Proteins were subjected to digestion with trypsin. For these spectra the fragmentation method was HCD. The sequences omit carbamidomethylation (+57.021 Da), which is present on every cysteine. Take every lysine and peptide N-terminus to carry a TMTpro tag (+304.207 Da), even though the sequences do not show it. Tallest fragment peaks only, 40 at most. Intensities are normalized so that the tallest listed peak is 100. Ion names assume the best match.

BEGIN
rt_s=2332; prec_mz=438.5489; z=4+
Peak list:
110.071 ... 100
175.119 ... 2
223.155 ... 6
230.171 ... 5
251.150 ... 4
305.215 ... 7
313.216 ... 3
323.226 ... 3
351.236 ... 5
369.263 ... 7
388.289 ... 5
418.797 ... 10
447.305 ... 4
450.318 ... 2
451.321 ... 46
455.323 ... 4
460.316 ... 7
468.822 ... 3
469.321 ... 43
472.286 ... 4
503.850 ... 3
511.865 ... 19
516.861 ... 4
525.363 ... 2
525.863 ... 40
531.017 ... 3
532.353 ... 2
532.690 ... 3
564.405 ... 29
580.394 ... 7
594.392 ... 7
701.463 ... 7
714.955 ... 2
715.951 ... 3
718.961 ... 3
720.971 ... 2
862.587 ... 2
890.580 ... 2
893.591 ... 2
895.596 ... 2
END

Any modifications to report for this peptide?
No, there is none to report.

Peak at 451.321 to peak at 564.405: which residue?
It works out to 113.084, which fits leucine or isoleucine (L/I) (residue mass 113.084).

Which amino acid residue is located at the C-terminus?
K = lysine.

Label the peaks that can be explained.
ion	m/z
y1 +K	451.321
y2 +I	564.405
y3 +H	701.463
y3²⁺	351.236
b1²⁺ +K	369.263
b2²⁺ +V	418.797
b3²⁺ +T	469.321
b4²⁺ +L	525.863
b5²⁺ +H	594.392
b3-H2O²⁺	460.316
b4-H2O²⁺	516.861
int. LH-CO	223.155
int. LH	251.150
H immonium	110.071
intact tag	305.215

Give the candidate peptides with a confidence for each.
KVTLHIK, high

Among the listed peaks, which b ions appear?
b1, b2, b3, b4 and b5.

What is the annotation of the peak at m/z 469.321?
What appears at m/z 469.321 is b3²⁺, namely the first 3 residues (KVT), charge 2+.

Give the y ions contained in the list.
y1, y2 and y3.

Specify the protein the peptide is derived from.
ATP-dependent RNA helicase DHX30 (DHX30, Q7L2E3), residues 86 to 92.